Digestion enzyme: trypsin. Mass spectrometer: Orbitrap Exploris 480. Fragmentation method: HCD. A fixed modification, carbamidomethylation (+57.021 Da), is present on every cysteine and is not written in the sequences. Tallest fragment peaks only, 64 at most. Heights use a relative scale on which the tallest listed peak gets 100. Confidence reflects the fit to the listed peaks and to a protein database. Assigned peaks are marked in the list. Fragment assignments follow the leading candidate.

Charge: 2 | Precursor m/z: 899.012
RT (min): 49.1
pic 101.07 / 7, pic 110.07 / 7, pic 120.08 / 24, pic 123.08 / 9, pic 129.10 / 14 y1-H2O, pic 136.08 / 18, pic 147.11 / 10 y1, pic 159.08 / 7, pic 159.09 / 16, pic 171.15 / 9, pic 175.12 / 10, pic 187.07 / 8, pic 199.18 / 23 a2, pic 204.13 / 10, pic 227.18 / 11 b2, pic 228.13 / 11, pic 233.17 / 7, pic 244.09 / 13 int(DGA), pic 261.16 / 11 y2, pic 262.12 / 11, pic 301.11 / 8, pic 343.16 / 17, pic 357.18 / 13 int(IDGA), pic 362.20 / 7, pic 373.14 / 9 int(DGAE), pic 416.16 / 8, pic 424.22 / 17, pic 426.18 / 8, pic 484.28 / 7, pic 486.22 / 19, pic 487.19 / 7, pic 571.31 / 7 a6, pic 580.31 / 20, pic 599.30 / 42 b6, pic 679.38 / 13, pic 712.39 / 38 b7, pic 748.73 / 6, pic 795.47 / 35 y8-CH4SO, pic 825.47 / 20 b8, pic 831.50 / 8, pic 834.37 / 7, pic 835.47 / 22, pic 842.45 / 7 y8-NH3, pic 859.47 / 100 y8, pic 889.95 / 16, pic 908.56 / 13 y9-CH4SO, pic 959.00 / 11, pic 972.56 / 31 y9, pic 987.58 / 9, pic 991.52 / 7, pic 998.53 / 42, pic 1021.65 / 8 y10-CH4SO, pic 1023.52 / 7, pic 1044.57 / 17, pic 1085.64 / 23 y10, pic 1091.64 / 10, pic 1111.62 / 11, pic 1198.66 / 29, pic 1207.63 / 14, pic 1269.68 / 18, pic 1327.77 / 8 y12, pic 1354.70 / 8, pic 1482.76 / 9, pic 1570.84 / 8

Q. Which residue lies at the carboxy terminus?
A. K, that is, lysine.

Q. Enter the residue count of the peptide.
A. It contains 17 residues.

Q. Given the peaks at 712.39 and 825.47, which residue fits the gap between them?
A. Gap: 113.08 | Match: leucine or isoleucine (L/I) | Residue mass: 113.08

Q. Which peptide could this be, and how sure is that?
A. IIDGAELLIPM[Oxidation]AGLINK (prob. 99%)
Probable co-eluting peptide: INDWASIYGVVGVGYGK, charge 2, m/z 899.46; its peaks: 204.13 -> y2, 228.13 -> b2, 343.16 -> b3, 424.22 -> y4, 580.31 -> y6, 679.38 -> y7, 835.47 -> y9, 998.53 -> y10, 1111.62 -> y11, 1269.68 -> y13